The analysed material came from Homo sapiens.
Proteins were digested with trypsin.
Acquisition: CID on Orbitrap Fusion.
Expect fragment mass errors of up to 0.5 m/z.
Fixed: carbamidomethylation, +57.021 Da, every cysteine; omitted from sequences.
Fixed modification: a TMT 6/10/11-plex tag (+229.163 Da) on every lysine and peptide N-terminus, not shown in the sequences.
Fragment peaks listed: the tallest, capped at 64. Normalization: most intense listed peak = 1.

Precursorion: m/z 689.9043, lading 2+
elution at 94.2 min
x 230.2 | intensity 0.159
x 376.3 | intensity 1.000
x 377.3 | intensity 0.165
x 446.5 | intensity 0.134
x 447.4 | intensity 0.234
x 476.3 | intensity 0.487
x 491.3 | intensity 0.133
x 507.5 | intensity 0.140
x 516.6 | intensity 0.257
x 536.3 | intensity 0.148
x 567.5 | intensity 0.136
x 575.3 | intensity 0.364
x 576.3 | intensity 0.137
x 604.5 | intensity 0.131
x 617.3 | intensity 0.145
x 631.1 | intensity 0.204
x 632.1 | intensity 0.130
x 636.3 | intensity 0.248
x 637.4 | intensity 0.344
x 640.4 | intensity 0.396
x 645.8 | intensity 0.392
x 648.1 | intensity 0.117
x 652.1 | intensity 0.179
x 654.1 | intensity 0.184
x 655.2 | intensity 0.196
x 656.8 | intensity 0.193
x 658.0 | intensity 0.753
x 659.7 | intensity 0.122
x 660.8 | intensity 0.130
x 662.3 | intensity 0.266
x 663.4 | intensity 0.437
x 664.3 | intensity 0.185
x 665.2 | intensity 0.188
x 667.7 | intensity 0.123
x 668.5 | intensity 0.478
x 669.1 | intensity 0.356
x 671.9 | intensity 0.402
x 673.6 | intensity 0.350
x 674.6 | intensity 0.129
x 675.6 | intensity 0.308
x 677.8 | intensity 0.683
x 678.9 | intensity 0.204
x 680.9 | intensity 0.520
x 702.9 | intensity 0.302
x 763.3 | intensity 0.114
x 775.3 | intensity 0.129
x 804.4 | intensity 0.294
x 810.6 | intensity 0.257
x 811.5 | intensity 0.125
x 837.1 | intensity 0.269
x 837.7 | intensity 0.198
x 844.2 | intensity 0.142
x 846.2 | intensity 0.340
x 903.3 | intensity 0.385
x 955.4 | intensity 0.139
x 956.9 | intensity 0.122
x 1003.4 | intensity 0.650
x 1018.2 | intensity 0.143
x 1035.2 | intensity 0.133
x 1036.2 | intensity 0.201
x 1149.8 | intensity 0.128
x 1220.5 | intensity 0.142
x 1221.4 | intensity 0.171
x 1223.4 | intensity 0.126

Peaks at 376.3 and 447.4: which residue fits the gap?
The gap comes to 71.1. The residue that fits is alanine (A), residue mass 71.0.

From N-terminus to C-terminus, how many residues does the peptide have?
A total of 8 residues.

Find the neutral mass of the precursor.
Using (m/z − 1.00728) × 2, the mass is 1377.794 Da.

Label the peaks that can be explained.
376.3 -> y1 +K, 447.4 -> y2 +A, 903.3 -> y6, 476.3 -> b2 +MD, 1003.4 -> b7, 680.9 -> parent-H2O(2+), 377.3 -> y1 13C

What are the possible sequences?
MDIIETAK
Posterior probability: 90%
Not ruled out: nothing close

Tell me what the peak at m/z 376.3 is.
m/z 376.3 is y1: the last residue (K), charge 1+.

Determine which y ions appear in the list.
y1, y2 and y6.

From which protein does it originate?
Phosphatidylcholine:ceramide cholinephosphotransferase 2 (SGMS2, Q8NHU3), residues 1 to 8.

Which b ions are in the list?
b2 and b7.